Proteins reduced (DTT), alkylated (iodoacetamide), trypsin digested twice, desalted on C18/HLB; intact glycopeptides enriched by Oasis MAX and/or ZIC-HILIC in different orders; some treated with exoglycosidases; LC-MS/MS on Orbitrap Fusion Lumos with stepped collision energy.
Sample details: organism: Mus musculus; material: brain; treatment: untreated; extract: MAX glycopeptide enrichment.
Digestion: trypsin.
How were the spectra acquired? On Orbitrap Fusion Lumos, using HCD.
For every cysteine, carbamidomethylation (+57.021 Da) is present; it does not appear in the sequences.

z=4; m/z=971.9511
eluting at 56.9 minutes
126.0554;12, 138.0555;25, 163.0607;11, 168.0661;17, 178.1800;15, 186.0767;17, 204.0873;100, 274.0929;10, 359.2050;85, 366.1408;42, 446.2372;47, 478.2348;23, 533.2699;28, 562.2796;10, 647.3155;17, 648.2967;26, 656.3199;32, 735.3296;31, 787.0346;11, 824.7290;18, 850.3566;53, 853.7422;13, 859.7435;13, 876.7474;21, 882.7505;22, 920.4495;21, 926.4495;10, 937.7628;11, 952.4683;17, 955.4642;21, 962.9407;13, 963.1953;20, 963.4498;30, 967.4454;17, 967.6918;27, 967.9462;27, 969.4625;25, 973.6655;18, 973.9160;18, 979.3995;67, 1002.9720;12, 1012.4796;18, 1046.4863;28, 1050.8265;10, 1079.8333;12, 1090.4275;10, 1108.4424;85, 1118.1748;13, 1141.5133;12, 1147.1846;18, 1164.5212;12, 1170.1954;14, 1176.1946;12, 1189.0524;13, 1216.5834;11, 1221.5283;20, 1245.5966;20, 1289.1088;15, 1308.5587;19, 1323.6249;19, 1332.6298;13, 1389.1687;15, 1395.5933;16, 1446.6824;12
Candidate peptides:
1. SRGEHSSTLPASTPSYTSGTSPTSLSSLEEDSDSSPSR (prob. 90%)
Modifications: none
Formula: C157H250N46O69
Calculated monoisotopic mass: 3883.7468 Da
Measured neutral mass: 3883.775 Da
Order taken from the database: S1-L9, P10-A11, S12-T13, P14-T20, P22-S24, P36-R38
Ions assigned: 359.2050 (y3), 446.2372 (y4), 478.2348 (b9++), 533.2699 (y5), 562.2796 (b11++), 647.3155 (b13-H2O++), 648.2967 (y6), 656.3199 (b13++), 735.3296 (y7), 850.3566 (y8), 859.7435 (b26+++), 926.4495 (b28+++), 955.4642 (b9), 967.4454 (prec-H2O++++), 967.6918 (prec-NH3++++), 967.9462 (prec-NH3++++ M+1), 969.4625 (b29+++), 979.3995 (y9), 1002.9720 (b20++), 1012.4796 (b30+++), 1046.4863 (b21++), 1050.8265 (b31+++), 1079.8333 (b32+++), 1090.4275 (y10-H2O), 1108.4424 (y10), 1118.1748 (b33+++), 1147.1846 (b34+++), 1176.1946 (b35+++), 1189.0524 (b24++), 1221.5283 (y11), 1245.5966 (b25++), 1289.1088 (b26++), 1308.5587 (y12), 1323.6249 (b27-H2O++), 1332.6298 (b27++), 1389.1687 (b28++), 1395.5933 (y13)